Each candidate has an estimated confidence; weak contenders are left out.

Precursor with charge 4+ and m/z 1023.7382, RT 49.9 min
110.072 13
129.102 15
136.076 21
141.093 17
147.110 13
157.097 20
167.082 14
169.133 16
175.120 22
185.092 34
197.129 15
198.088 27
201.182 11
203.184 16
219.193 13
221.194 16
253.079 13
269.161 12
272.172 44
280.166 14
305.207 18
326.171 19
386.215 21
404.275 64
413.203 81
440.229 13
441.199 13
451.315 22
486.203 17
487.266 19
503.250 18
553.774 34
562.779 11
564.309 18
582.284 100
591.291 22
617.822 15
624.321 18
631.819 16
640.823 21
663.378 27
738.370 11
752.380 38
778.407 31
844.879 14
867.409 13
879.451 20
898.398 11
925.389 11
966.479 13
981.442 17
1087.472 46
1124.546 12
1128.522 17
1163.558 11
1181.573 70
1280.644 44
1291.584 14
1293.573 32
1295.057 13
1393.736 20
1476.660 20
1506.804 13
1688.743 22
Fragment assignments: internal PSID at 413.203 | b9 at 1181.573 | b1 at 404.275 | y18^2 at 1087.472 | b10 at 1280.644 | y2 at 272.172 | y6 at 752.380 | internal PS at 185.092 | y22^2 at 1293.573 | b4 at 778.407 | b3 at 663.378 | y14 at 1688.743 | y1 at 175.120 | y3 at 386.215 | Y immonium at 136.076 | b11 at 1393.736 | internal GV at 157.097 | b5 at 879.451 | y12 at 1476.660 | y4 at 487.266 | internal IDP at 326.171 | b2 at 564.309 | y5 at 624.321 | y8 at 981.442 | y9 at 1128.522 | internal PVEC[Carbamidomethyl] at 486.203 | internal PV-28 at 169.133 | internal PV at 197.129 | internal GV-28 at 129.102 | y10 at 1291.584 | y14^2 at 844.879 | internal PS-18 at 167.082 | H immonium at 110.072 | b12 at 1506.804 | b6 at 966.479 | y7 at 867.409 | internal DPVE at 441.199 | b8 at 1124.546 | b9-18 at 1163.558
Call: [iTRAQ8plex]-VC[Carbamidomethyl]VDTSGTGVLLPSIDPVEC[Carbamidomethyl]PDGQYFNDQHTNPR (high)
PTMs: an iTRAQ 8-plex tag on the N-terminus, carbamidomethylation on C2 and carbamidomethylation on C20
Error: -1.7 ppm
Matched intensity: 67%
Backbone bonds with an ion: 24 of 33
Source protein: Peritrophin-44-like protein (C7M84_008578, A0A423T995)
Protein positions: 47-80
Neutral mass: 4090.924 Da
Cleavage: one end was not made by the enzyme

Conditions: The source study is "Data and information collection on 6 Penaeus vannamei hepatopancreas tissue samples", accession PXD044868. The material is from Penaeus vannamei. Recorded for this sample: material: hepatopancreas; treatment: white spot syndrome virus infection; time: 12 h post infection. The protease here was trypsin. Acquisition instrument: Q Exactive HF.